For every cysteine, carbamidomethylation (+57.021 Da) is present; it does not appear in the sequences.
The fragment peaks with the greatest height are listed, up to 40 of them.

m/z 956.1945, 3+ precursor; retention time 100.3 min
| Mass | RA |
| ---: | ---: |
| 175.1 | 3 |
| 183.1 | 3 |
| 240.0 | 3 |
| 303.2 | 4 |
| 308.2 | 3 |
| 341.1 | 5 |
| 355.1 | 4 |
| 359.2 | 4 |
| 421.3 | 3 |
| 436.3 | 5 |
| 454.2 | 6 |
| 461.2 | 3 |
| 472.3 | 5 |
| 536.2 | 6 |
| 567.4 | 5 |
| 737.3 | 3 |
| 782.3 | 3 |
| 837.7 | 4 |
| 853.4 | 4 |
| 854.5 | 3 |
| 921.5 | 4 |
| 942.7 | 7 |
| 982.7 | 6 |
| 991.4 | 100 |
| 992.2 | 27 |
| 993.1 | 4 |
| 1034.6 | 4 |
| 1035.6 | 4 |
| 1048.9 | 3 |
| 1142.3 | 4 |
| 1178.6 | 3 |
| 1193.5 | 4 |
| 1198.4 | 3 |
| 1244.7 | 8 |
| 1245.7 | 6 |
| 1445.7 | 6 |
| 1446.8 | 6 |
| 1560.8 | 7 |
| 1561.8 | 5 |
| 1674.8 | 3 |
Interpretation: GTVTLLWDPPLIDGGSPIINYVIEKR (prob. 99%)
Mods: none; Formula: C133H212N32O38; Mass error: -0.8 ppm; Share of listed intensity explained: 64%; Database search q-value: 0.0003; Organism: Homo sapiens; Order taken from the database: G1-T4, L6-D8, P10-L11, G14-S16, P17-I18, N20-E24
Fragment ions: 175.1: y1, 240.0: b3-H2O, 303.2: y2, 341.1: b4-H2O, 359.2: b4, 454.2: b5-H2O, 461.2: y7++, 472.3: b5, 567.4: b6-H2O, 921.5: y7, 942.7: y17++, 991.4: y18++, 1034.6: y8, 1193.5: b11, 1244.7: y10, 1445.7: y13, 1446.8: y13 isotope, 1560.8: y14, 1561.8: y14 isotope

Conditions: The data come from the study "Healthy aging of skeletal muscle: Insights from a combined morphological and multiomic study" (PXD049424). The sample under study is from Homo sapiens. Recorded for this sample: material: skeletal muscle biopsy; clinical group: healthy (no neuromuscular disorder); extract: whole tissue protein lysate, tryptic digest. The peptides result from digestion with trypsin. These are HCD spectra acquired on Orbitrap Fusion Lumos. Fragment tolerance: 0.5 m/z.